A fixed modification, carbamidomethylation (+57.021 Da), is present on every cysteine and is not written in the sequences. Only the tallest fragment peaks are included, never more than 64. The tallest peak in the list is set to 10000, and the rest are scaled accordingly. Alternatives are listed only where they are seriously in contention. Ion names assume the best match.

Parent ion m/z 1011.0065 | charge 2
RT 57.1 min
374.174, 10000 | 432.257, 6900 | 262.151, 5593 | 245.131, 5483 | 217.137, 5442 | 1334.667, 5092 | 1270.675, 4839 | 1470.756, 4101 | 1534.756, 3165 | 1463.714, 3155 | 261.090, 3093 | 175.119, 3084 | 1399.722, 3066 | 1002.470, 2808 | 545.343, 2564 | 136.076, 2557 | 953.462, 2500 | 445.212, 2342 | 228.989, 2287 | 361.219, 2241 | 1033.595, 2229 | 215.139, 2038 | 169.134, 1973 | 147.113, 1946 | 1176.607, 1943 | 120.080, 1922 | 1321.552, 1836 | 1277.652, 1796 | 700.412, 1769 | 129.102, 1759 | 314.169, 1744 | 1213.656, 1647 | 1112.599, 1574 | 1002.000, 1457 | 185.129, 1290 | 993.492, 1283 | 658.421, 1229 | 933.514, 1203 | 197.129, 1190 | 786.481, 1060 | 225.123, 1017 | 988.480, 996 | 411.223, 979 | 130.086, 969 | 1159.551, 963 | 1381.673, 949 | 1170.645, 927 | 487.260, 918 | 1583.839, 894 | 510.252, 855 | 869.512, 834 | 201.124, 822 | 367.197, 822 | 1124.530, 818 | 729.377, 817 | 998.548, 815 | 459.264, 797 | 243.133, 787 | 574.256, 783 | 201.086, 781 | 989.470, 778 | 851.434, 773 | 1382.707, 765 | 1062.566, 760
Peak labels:
  175.119 y1
  262.151 y2
  361.219 y3
  432.257 y4
  545.343 y5
  658.421 y6
  786.481 y7
  933.514 y8
  1062.566 y9
  1176.607 y10
  1277.652 y11
  1334.667 y12
  1463.714 y13
  1534.756 y14
  245.131 b2
  374.174 b3
  487.260 b4
  1112.599 y10-CH4SO
  1213.656 y11-CH4SO
  1270.675 y12-CH4SO
  1399.722 y13-CH4SO
  1470.756 y14-CH4SO
  1583.839 y15-CH4SO
  217.137 a2
  459.264 a4
  1002.000 precursor-H2O++
  185.129 internal IA
  201.086 internal AE
  215.139 internal EI-CO
  225.123 internal EI-H2O
  243.133 internal EI
  261.090 internal ME
  314.169 internal EIA
  445.212 internal MEIA
Proposed peptides:
1. IMEIAEGTNEM[Oxidation]QLIAVSR 99%
Modifications: oxidation on M11
Error: +0.8 ppm
Intensity explained: 70%
Bonds covered: 16 of 17
Neutral mass: 2019.998 Da

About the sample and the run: The enzyme used for digestion was trypsin. Instrument: Orbitrap Exploris 480, HCD.